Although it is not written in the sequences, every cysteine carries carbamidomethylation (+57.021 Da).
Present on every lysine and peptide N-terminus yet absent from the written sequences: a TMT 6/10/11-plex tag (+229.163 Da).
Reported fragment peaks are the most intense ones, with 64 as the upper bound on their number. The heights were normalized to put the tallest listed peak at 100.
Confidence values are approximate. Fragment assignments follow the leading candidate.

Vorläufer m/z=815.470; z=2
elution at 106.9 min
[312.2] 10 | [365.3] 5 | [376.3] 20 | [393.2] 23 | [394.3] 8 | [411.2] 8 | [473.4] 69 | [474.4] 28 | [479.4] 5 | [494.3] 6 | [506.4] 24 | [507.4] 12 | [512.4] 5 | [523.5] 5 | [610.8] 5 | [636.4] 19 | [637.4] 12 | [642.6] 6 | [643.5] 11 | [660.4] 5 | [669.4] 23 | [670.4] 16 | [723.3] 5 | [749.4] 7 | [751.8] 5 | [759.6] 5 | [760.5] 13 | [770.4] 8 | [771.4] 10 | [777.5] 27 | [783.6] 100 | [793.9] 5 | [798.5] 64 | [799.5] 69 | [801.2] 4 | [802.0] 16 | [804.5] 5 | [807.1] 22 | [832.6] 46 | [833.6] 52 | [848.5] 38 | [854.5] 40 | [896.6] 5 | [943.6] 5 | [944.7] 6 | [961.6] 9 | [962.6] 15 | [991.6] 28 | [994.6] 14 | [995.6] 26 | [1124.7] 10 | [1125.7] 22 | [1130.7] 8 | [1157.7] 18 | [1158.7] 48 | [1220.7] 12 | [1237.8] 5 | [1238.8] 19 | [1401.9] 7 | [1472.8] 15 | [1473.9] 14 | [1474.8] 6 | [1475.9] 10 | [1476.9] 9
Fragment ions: 473.4 y(2); 798.5 b(4); 832.6 y(5); 474.4 y(2) isotope; 506.4 b(2); 393.2 b(1); 669.4 b(3); 376.3 y(1); 636.4 y(3); 1157.7 b(7); 994.6 b(6); 1220.7 y(8)-NH3; 1124.7 y(7); 961.6 y(6); 770.4 a(4); 394.3 b(1) isotope; 944.7 y(6)-NH3; 943.6 y(6)-H2O; 365.3 a(1); 1237.8 y(8)
Matches:
1) YLYEPVYPK (99%)
Modified residues: only the fixed ones
Chemical formula: C75[13C]8H122N12[15N]2O19
Theoretical neutral mass: 1628.9220 Da
Explained intensity: 36%
Precursor neutral mass: 1628.925 Da
Order taken from the database: P5-V6

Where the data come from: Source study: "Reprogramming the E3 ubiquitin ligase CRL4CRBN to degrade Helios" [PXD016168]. Organism: Homo sapiens. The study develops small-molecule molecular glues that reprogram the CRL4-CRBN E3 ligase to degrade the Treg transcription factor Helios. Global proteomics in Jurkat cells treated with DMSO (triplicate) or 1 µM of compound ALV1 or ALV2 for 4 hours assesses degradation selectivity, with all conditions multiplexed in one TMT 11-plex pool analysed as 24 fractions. Recorded for this sample: run type: fraction series; strain: Jurkat; material: cells; health: T-cell acute lymphoblastic leukemia cell line; time: 4 hours; tmt channels: vehicle (DMSO) x3, ALV1 1 µM, ALV2 1 µM; fraction: 23. Enzyme used for proteolysis: trypsin. Run on Orbitrap Fusion Lumos, fragmented with CID. Fragment tolerance: 0.5 m/z.